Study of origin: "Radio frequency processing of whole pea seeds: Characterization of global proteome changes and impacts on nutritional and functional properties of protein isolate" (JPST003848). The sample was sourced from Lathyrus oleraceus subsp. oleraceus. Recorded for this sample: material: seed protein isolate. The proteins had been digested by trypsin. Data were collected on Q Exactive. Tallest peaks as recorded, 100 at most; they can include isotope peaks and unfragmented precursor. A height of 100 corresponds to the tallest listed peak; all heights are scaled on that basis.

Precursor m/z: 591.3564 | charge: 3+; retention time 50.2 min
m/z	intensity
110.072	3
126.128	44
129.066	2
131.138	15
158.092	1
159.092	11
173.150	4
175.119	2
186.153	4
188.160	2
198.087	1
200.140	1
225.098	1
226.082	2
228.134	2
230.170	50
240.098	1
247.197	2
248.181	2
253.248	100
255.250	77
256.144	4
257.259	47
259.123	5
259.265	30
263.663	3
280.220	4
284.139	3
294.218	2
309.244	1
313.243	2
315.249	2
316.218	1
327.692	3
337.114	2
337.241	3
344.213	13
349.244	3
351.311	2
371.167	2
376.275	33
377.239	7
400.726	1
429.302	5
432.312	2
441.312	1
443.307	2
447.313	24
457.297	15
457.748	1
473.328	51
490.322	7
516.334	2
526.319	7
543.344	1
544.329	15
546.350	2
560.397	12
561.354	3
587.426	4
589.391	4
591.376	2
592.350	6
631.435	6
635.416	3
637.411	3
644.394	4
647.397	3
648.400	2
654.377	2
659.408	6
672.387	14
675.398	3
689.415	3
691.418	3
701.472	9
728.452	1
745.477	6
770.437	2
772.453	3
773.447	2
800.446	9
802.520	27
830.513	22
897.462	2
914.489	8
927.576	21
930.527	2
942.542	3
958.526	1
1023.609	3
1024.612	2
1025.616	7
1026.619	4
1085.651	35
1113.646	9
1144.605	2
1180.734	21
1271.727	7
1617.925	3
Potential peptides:
  [+229.1629]-NLSQQNLNALAK[+229.1629] (firm)
Mass error: +6.5 ppm; Explained intensity: 32%; From protein: transketolase (KIW84_076434, A0A9D4VXU0)
Annotation:
- y1+, 376.275
- y2+, 447.313
- y3+, 560.397
- y4+, 631.435
- y4++, 316.218
- y5+, 745.477
- b1+, 344.213
- b2+, 457.297
- b3+, 544.329
- b4+, 672.387
- b5+, 800.446
- b6+, 914.489
- y5-NH3+, 728.452
- b3-H2O+, 526.319
- b4-H2O+, 654.377
- b6-NH3+, 897.462
- a2+, 429.302
- a3+, 516.334
- a4+, 644.394
- a5+, 772.453
- QQN internal, 371.167
- tag ion, 230.170
- tag reporter, 126.128
- tag reporter, 131.138